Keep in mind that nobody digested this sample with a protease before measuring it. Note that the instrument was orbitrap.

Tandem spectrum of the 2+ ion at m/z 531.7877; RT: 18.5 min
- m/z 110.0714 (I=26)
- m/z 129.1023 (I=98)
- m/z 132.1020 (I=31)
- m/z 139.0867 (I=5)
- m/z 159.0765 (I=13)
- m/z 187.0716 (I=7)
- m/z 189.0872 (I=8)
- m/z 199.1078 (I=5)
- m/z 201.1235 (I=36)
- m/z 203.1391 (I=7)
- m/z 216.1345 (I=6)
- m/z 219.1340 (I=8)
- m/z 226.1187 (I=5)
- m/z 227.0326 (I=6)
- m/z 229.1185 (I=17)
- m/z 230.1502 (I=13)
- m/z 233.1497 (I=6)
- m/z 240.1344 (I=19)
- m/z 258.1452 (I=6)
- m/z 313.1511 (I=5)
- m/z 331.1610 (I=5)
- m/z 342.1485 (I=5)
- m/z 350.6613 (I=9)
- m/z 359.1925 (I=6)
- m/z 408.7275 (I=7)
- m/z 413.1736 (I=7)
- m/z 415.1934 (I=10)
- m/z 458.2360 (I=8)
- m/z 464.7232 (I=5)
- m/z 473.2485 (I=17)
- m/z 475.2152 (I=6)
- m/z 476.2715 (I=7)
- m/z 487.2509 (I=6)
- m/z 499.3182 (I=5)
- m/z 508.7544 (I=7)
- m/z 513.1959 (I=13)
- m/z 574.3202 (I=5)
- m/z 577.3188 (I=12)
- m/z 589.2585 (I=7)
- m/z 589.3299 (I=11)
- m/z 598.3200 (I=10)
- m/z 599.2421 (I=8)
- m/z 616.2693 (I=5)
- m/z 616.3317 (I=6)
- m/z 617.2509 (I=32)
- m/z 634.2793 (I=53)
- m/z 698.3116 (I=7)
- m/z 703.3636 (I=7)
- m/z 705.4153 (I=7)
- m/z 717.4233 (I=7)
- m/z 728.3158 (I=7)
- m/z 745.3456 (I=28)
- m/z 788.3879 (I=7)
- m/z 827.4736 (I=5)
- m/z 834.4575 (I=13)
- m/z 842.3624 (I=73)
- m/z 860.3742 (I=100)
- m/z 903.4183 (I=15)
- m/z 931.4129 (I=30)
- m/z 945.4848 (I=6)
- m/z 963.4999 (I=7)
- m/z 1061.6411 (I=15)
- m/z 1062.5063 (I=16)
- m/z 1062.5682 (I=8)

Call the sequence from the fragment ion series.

The precursor at m/z 531.7877, charge 2+, has a neutral mass of 1061.561 Da.

y ladder, read from the C-terminal end, beginning with water plus a proton (19.018):
y1 132.1020: +113.0842 = L/I
y2 219.1340: +87.0320 = S
y4 476.2715: +257.1375 = perhaps E + K, or R + T (order unknown)
y5 577.3188: +101.0473 = T
y6 705.4153: +128.0965 = K
y7 834.4575: +129.0422 = E
y8 963.4999: +129.0424 = E
Whole peptide (MH+) minus the last y ion: 99.07 = V

Together the steps give VEEKT[257.1375]SL, with each open stretch written as its mass. I and L are not distinguished.

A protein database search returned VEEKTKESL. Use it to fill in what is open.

257.1375 = KE (calculated 257.138)
The peptide's calculated mass is 1061.560 Da.

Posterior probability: 95%
Identified fragments: a2 at 201.12; y1 at 132.10; b2 at 229.12; y8-H2O^2+ at 473.25; y7 at 834.46; y5 at 577.32; y2 at 219.13; parent at 1062.57; y6 at 705.42; y4 at 476.27; y7-H2O^2+ at 408.73; y8 at 963.50; y8-H2O at 945.48